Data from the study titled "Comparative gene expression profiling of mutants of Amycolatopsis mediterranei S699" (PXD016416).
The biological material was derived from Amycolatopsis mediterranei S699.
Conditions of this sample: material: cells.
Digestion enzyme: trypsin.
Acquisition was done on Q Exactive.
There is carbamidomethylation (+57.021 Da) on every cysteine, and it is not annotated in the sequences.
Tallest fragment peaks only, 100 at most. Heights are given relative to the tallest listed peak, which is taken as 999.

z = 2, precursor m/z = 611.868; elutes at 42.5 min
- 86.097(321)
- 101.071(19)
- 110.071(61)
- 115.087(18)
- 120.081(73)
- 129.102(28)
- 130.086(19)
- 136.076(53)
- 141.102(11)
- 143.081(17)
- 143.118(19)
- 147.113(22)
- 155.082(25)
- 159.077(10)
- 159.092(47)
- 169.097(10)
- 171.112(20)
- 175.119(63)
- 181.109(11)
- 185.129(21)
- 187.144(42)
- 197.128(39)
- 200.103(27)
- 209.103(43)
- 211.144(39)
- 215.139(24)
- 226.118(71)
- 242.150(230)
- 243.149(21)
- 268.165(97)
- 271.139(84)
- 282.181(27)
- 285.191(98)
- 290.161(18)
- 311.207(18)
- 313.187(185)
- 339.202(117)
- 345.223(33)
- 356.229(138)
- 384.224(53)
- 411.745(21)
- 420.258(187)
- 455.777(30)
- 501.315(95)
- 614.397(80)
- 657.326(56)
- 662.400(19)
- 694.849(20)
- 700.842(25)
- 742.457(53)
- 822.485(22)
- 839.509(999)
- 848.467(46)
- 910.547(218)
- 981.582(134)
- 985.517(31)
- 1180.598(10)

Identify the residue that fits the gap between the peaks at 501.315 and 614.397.
The residue matching the gap of 113.082 is leucine or isoleucine (L/I), residue mass 113.084.

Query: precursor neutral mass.
From (m/z − 1.00728) × 2 we get 1221.721 Da.

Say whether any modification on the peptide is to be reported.
The answer is no.

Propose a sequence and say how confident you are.
AGLAAPQIGVGLR 99%

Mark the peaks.
175.119 [y1 +R]; 345.223 [y3 +GL]; 501.315 [y5 +GV]; 614.397 [y6 +I]; 742.457 [y7 +Q]; 839.509 [y8 +P]; 420.258 [y8^2]; 910.547 [y9 +A]; 455.777 [y9^2]; 981.582 [y10 +A]; 242.150 [b3 +AGL]; 313.187 [b4 +A]; 384.224 [b5 +A]; 822.485 [y8-NH3]; 411.745 [y8-NH3^2]; 101.071 [a2]; 285.191 [a4]; 356.229 [a5]; 115.087 [int. AA-CO]; 141.102 [int. AP-CO]; 143.081 [int. AA]; 143.118 [int. GL-CO]; 169.097 [int. AP]; 171.112 [int. GL]; 185.129 [int. LA]; 226.118 [int. PQ]; 339.202 [int. PQI]; 86.097 [immonium L/I]

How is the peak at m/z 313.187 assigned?
The ion at m/z 313.187 is b4, corresponding to the first 4 residues (AGLA), charge 1+.

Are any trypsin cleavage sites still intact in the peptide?
Zero missed sites.

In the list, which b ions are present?
b3, b4 and b5.